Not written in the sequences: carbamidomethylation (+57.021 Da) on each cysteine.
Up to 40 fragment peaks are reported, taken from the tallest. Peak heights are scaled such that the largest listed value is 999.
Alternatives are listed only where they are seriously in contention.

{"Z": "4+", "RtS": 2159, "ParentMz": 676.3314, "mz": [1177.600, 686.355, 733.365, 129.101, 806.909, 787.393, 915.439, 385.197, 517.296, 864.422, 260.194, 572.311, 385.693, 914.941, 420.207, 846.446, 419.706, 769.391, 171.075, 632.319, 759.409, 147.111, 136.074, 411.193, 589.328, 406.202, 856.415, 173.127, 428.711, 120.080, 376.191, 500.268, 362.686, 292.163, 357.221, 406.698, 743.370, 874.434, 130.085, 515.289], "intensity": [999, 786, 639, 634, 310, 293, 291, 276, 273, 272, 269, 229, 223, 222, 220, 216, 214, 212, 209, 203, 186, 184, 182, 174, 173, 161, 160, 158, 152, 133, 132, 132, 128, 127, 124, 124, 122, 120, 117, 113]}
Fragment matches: 147.111 = y1; 260.194 = y2; 517.296 = y4; 632.319 = y5; 733.365 = y6; 846.446 = y7; 1177.600 = y10; 806.909 = y14(2+); 864.422 = y15(2+); 914.941 = y16(2+); 357.221 = b3; 515.289 = b5; 572.311 = b6; 686.355 = b7; 787.393 = b8; 874.434 = b9; 129.101 = y1-H2O; 130.085 = y1-NH3; 500.268 = y4-NH3; 769.391 = b8-H2O; 385.197 = b8-H2O(2+); 385.693 = b8-NH3(2+); 856.415 = b9-H2O; 428.711 = b9-H2O(2+); 173.127 = a2; 292.163 = YK internal; 120.080 = imm. F; 136.074 = imm. Y; 915.439 = y16(2+) iso1
First choice: SLRGTGNTSTDGSYKPSFLTDQELK, confident, 99%
Mods: none
Elemental formula: C115H184N32O43
Matched intensity: 81%
Source protein: Aryl hydrocarbon receptor nuclear translocator (ARNT, P27540)
Organism: Homo sapiens
Precursor neutral mass: 2701.296 Da
Order taken from the database: S1-R3, G4-T5, G12-K15, P16-F18, Q22-E23

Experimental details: The sample is from Homo sapiens. enzyme=trypsin. Fragment ions were generated by HCD.